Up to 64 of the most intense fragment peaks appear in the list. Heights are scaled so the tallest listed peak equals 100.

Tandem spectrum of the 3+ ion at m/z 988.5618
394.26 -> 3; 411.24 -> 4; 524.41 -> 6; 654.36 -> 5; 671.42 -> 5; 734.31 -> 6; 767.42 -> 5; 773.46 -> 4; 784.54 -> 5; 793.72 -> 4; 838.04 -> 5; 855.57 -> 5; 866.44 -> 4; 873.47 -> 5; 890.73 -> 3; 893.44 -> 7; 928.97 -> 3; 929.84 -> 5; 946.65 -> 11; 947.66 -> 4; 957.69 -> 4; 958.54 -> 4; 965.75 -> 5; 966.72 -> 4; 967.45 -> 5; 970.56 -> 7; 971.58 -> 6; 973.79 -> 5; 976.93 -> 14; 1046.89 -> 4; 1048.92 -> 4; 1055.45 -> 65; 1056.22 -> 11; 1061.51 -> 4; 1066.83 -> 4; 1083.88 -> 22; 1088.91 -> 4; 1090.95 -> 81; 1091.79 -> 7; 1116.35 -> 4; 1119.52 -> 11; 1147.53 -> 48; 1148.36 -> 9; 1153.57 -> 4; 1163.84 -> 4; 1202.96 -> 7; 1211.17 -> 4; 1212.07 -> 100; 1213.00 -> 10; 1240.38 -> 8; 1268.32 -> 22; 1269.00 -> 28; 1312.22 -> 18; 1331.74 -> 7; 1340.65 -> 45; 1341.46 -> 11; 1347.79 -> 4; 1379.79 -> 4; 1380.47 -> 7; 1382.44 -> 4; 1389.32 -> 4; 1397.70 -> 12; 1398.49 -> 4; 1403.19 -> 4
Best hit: [Carbamidomethyl]-LNGSIELAPLIGLADRIVDIVSTGQTLK - 30%
Observed mass: 2962.664 Da
Peak annotations: b4-H2O (411.24), b6-NH3 (654.36), b6 (671.42), y7 (734.31), b7-NH3 (767.42), b7 (784.54), b8 (855.57), y9 (946.65), y9 13C (947.66), y20 2+ (1055.45), y10 (1061.51), y21 2+ (1090.95), y22 2+ (1147.53), y23 2+ (1212.07), y24 2+ (1268.32), y25 2+ (1312.22), y26 2+ (1340.65), y27 2+ (1397.70)

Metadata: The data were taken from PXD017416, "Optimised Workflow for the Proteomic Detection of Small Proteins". The sample under study is from Bacillus subtilis subsp. subtilis str. 168. Sample details: strain: 168 trp+; material: cells (intracellular proteins); extract: Lys-C digest; method: LTQ Orbitrap Elite, CID. Ions fragmented via CID. Expect fragment mass errors of up to 0.5 m/z.